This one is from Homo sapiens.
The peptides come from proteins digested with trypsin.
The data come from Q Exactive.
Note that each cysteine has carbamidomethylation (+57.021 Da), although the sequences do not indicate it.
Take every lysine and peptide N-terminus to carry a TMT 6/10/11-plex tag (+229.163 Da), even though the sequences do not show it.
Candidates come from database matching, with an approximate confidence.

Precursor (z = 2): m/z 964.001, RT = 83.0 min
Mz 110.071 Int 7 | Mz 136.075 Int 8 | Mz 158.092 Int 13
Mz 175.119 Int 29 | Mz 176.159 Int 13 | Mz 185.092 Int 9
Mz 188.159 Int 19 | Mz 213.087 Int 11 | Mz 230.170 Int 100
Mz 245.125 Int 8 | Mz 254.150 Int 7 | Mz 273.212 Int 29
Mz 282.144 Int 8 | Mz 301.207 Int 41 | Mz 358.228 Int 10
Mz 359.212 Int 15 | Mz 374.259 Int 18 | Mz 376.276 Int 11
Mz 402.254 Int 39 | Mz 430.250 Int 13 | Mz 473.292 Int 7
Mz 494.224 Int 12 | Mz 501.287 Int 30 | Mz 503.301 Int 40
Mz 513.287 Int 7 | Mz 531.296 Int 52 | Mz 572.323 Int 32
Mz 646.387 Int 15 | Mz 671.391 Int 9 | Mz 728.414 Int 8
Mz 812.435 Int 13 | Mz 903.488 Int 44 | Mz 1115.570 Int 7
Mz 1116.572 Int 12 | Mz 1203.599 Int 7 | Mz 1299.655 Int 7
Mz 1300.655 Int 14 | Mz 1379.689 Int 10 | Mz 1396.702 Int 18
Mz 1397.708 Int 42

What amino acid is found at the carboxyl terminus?
Arginine (R).

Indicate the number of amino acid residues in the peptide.
17 amino acid residues.

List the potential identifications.
ATEPPSPDAGELSLASR
Assignment confidence: almost certain, 99%

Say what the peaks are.
158.092 = y1-NH3, 175.119 = y1, 185.092 = PS internal, 213.087 = PD internal, 230.170 = whole tag, 245.125 = y2-NH3, 273.212 = a1, 282.144 = PPS internal, 301.207 = b1, 374.259 = a2, 402.254 = b2, 494.224 = PPSPD internal, 503.301 = a3, 513.287 = b3-H2O, 531.296 = b3, 646.387 = y6, 812.435 = b6, 903.488 = y9, 1115.570 = y11, 1299.655 = y13, 1379.689 = y14-NH3, 1396.702 = y14

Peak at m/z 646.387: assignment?
That peak, m/z 646.387, is y6: the last 6 residues (LSLASR), charge 1+.

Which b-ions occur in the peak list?
b1, b2, b3 and b6.

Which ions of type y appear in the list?
y1, y6, y9, y11, y13 and y14.

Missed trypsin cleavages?
No missed cleavages.